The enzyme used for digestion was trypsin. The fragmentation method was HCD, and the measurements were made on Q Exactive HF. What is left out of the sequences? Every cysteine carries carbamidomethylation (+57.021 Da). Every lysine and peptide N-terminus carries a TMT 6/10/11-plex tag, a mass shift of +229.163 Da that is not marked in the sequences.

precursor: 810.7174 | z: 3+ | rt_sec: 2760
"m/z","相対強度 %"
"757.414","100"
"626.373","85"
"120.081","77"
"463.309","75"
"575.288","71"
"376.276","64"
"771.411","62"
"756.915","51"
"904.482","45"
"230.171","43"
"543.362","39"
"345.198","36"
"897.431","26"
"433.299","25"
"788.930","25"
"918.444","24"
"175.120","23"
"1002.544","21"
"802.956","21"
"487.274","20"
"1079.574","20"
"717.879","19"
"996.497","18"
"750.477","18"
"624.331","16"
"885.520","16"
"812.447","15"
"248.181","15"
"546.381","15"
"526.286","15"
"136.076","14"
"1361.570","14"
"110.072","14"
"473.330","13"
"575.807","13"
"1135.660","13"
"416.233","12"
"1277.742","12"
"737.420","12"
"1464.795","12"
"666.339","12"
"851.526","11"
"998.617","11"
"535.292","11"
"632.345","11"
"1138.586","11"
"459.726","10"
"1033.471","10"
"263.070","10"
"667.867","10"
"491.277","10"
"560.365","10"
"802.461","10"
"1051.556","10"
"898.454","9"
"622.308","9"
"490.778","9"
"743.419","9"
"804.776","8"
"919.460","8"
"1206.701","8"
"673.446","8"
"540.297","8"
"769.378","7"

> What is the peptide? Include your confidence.
N(+0.98)TEPVM(+15.99)DSDGSFFMYSK - 99%

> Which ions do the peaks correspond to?
376.276,y1
463.309,y2
626.373,y3
757.414,y4
904.482,y5
1051.556,y6
1138.586,y7
345.198,b1
575.288,b3
771.411,b5
918.444,b6
1033.471,b7
1361.570,b11-H2O
743.419,a5
263.070,internal M(+15.99)D
120.081,imm. F
136.076,imm. Y
230.171,cleaved tag

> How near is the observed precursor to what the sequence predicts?
We calculate m/z 810.7130, so the error is +5.4 ppm.

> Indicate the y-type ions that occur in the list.
y1, y2, y3, y4, y5, y6 and y7.